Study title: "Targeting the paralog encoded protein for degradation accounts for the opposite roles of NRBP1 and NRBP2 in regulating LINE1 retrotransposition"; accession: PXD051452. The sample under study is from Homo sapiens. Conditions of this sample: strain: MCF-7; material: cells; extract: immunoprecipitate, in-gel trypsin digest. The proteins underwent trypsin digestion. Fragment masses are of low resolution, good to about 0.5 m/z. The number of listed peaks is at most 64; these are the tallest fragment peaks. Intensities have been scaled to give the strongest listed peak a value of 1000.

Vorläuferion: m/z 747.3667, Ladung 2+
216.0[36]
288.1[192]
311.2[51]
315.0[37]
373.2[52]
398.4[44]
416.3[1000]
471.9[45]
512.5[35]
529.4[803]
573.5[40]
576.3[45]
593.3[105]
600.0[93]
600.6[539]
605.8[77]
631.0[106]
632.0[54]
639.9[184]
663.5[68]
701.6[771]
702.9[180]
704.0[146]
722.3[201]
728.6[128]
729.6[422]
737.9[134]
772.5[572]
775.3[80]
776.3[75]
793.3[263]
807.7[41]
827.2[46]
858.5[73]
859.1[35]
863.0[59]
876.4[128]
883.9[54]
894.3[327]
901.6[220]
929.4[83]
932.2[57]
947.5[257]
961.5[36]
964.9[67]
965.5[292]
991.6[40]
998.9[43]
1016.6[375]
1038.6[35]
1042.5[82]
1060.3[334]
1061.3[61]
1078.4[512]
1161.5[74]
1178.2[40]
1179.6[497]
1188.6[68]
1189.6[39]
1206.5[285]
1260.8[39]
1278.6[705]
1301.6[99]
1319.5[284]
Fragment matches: 288.1 is y2, 416.3 is y3, 529.4 is y4, 600.6 is y5, 701.6 is y6, 772.5 is y7, 901.6 is y8, 1016.6 is y9, 1179.6 is y10, 1278.6 is y11, 639.9 is y11^2, 216.0 is b2, 593.3 is b5, 722.3 is b6, 793.3 is b7, 894.3 is b8, 965.5 is b9, 1078.4 is b10, 1206.5 is b11, 1319.5 is b12, 398.4 is y3-H2O, 1161.5 is y10-H2O, 1260.8 is y11-H2O, 631.0 is y11-H2O^2, 576.3 is b5-NH3, 775.3 is b7-H2O, 876.4 is b8-H2O, 947.5 is b9-H2O, 1188.6 is b11-H2O, 1301.6 is b12-H2O
Proposed peptide: SQVM(diox)DEATALQLR
ID confidence: good, 90%
Elemental formula: C60H104N18O24S
Precursor error: -0.2 ppm
Intensity explained: 76%
Cleavages seen: 11 of 12
Source protein: Plectin (PLEC, Q15149)
Protein's organism: Homo sapiens
Measured neutral mass: 1492.719 Da
Order not fixed by the main ion series: S1-Q2